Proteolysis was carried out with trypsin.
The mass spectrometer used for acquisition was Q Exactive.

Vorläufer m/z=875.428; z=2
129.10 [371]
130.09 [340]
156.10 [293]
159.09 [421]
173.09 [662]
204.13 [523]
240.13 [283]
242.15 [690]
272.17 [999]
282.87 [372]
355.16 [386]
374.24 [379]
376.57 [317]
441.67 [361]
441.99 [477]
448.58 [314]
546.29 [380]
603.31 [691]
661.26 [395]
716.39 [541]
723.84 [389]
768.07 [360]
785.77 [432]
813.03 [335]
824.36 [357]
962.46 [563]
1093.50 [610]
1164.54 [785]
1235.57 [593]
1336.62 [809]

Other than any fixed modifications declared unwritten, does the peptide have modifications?
No.

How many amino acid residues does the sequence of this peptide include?
The peptide is 18 residues long.

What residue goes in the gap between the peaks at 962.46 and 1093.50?
The observed gap, 131.04, agrees with the residue mass of methionine (M), 131.04.

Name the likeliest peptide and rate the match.
* TAIQTAAMDMLGGDGIGK, 99%

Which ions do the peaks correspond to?
ion	m/z
y_14	1336.62
y_12	1164.54
y_7	603.31
internal-IQ	242.15
b_2	173.09
y_11	1093.50
y_13	1235.57
y_10	962.46
y_8	716.39
y_2	204.13
y_15-H2O 2+	723.84
y_6	546.29
y_4	374.24
y_1-H2O	129.10
y_1-NH3	130.09

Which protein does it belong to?
Hydroxysteroid dehydrogenase-like protein 2 (HSDL2, A0A671W370), residues 220 to 237.

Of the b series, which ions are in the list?
b2.

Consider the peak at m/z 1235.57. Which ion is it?
What appears at m/z 1235.57 is y_13, namely the last 13 residues (AAMDMLGGDGIGK), charge 1+.